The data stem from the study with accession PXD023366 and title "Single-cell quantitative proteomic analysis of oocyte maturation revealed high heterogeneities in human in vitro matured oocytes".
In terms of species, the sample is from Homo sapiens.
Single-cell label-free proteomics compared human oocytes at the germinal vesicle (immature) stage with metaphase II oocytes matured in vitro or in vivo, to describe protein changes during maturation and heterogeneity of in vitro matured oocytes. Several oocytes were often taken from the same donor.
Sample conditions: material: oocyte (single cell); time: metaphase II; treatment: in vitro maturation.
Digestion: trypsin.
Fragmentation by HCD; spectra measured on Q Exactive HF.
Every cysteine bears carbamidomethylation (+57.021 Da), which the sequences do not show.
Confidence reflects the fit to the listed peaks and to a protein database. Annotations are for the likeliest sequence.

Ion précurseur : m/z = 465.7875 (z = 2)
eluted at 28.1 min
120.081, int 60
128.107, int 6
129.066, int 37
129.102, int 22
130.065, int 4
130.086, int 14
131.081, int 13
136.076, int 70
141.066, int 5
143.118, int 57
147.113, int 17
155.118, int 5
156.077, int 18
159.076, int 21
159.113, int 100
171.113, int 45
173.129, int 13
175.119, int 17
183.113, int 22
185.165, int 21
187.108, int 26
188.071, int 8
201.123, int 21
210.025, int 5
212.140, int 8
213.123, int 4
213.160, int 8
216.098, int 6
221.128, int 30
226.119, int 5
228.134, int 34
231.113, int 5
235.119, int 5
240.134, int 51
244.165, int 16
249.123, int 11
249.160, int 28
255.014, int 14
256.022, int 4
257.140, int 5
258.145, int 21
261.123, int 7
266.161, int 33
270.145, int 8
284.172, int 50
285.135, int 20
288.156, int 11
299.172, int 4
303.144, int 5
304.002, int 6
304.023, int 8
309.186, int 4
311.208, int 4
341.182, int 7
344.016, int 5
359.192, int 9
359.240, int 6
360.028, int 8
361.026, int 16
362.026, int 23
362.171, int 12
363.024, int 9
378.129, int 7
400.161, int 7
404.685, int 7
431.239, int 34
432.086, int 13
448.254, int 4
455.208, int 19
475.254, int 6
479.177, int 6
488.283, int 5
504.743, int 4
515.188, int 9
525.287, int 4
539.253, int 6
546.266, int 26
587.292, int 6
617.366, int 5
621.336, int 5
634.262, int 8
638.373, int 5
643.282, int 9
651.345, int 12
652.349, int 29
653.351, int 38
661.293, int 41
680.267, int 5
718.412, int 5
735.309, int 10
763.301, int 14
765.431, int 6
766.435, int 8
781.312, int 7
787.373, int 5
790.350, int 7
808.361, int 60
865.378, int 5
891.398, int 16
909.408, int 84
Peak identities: 147.113 -> y(1) +K, 244.165 -> y(2) +P, 617.366 -> y(5) +PYI, 309.186 -> y(5)^2, 718.412 -> y(6) +T, 213.160 -> b(2) +LV, 129.102 -> y(1)-H2O, 130.086 -> y(1)-NH3, 185.165 -> a(2), 136.076 -> Y immonium
Match: LVTPYIPK
Certainty: 90%
Modified residues: none; Error: +2.0 ppm; Explained intensity: 11%; Cleavages seen: 4 of 7; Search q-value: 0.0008; Protein's organism: Homo sapiens; Order taken from the database: L1-V2, P4-I6